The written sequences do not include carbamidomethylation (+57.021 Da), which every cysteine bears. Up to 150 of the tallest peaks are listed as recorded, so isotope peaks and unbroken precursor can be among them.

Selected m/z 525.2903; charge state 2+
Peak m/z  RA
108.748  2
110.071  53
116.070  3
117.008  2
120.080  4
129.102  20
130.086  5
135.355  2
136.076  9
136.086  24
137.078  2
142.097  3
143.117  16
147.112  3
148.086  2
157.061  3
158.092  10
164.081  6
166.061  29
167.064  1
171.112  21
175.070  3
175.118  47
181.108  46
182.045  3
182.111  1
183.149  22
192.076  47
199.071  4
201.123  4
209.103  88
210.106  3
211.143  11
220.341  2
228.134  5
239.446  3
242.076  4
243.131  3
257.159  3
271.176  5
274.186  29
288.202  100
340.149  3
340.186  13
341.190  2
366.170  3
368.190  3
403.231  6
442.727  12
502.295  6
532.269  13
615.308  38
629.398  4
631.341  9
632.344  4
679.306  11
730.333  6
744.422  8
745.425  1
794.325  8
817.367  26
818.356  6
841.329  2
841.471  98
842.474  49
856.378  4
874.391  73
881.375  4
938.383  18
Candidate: AHPIEVEVR
Probability correct: 99%
Modified residues: none; Calculated mass: 1048.5665 Da; Backbone bonds with an ion: 7 of 8; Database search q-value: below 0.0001; Protein: YbgC/YbaW family acyl-CoA thioester hydrolase (HMPREF9195_00701, A0AA87NTX7); Protein positions: 2-10; Neutral mass: 1048.566 Da; Order taken from the database: A1-H2
Peak labels: 175.118: y1, 274.186: y2, 403.231: y3, 502.295: y4, 631.341: y5, 744.422: y6, 841.471: y7, 209.103: b2, 158.092: y1-NH3, 257.159: y2-NH3, 181.108: a2, 340.186: internal PIE, 110.071: immonium H, 182.111: a2 iso1, 210.106: b2 iso1, 341.190: internal PIE iso1, 632.344: y5 iso1, 745.425: y6 iso1, 842.474: y7 iso1

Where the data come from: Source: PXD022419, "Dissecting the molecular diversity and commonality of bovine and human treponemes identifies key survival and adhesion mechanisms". Recorded for this sample: material: cell pellet. Protease used: trypsin. Spectrometer: Q Exactive.